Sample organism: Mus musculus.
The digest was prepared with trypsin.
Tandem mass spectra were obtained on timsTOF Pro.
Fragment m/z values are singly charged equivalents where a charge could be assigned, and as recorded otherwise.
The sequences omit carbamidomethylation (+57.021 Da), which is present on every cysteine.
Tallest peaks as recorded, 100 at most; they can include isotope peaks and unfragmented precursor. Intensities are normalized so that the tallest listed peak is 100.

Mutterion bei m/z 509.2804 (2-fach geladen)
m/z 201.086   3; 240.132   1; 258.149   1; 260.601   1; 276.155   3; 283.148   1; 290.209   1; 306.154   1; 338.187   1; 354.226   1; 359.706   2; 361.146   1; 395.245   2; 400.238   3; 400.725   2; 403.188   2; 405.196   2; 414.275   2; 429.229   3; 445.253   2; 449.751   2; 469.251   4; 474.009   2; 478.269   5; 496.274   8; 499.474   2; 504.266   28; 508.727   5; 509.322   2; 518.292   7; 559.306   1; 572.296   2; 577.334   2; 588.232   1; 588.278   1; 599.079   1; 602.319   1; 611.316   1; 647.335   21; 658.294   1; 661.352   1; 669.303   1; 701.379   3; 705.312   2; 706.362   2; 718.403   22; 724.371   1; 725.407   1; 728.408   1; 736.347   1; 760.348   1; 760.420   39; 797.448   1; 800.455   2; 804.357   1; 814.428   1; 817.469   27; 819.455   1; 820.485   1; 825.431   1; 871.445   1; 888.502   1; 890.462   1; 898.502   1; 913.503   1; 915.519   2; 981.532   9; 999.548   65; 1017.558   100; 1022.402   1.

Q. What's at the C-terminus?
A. Lysine [K].

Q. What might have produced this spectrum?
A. EAVK[+86.0368]VEEK
Estimated confidence: 90%

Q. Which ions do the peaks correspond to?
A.
* 201.086 = b2+
* 258.149 = y2-H2O+
* 276.155 = y2+
* 359.706 = y5++
* 400.238 = y6-H2O++
* 400.725 = y6-NH3++
* 405.196 = y3+
* 496.274 = b4-H2O+
* 504.266 = y4+
* 572.296 = int(K[+86.0368]VEE)
* 701.379 = y5-NH3+
* 718.403 = y5+
* 800.455 = y6-NH3+
* 817.469 = y6+
* 871.445 = b7+
* 888.502 = y7+

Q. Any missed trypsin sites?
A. There are none.